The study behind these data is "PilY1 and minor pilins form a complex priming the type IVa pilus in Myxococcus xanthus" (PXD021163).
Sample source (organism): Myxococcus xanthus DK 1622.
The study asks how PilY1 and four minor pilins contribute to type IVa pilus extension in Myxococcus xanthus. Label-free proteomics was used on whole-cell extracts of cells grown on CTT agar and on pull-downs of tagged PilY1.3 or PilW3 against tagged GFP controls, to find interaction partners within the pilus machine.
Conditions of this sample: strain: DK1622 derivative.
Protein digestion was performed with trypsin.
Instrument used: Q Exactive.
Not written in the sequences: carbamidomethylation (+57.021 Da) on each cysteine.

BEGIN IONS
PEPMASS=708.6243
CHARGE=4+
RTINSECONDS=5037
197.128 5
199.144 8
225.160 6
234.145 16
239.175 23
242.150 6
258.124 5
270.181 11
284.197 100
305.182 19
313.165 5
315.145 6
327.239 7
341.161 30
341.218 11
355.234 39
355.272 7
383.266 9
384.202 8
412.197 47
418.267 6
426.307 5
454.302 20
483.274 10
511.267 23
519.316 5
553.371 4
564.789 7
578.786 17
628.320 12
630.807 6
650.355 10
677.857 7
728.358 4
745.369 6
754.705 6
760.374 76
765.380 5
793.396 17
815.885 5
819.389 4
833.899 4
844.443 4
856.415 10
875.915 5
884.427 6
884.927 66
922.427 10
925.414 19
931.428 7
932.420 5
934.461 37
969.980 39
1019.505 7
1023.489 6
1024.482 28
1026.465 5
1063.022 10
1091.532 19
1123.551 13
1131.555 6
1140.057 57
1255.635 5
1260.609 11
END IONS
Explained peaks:
234.145,y(2) +SK
305.182,y(3) +A
418.267,y(4) +I
519.316,y(5) +T
650.355,y(6) +M
765.380,y(7) +D
925.414,y(8) +C
1024.482,y(9) +V
1123.551,y(10) +V
1260.609,y(11) +H
630.807,y(11)²⁺
856.415,y(16)²⁺
884.927,y(17)²⁺ +G
934.461,y(18)²⁺ +V
969.980,y(19)²⁺ +A
1063.022,y(20)²⁺ +W
1091.532,y(21)²⁺ +G
1140.057,y(22)²⁺ +P
760.374,y(22)³⁺
793.396,y(23)³⁺ +V
284.197,b(3) +AVI
355.234,b(4) +A
454.302,b(5) +V
553.371,b(6) +V
819.389,y(15)-NH3²⁺
875.915,y(17)-H2O²⁺
327.239,a(4)
426.307,a(5)
197.128,internal VP
199.144,internal VV
258.124,internal WA
270.181,internal AVV
315.145,internal GWA
341.161,internal PGW
383.266,internal VIAV
412.197,internal PGWA
511.267,internal PGWAV
Shortlist: {"AVIAVVPGWAVGGGHSLHVVCDMTIASK": "99%"}
Modifications: only the fixed ones; Molecular formula: C126H203N35O35S2; Precursor mass error: +2.1 ppm; Cleavages seen: 20 of 27; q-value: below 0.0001; From protein: 1,4-dihydroxy-2-naphthoyl-CoA synthase (menB, Q1D7L6); Residues: 132-159; Organism: Myxococcus xanthus; Neutral mass: 2830.468 Da; Residues whose order the peaks leave open: A1-I3, G13-L17, S27-K28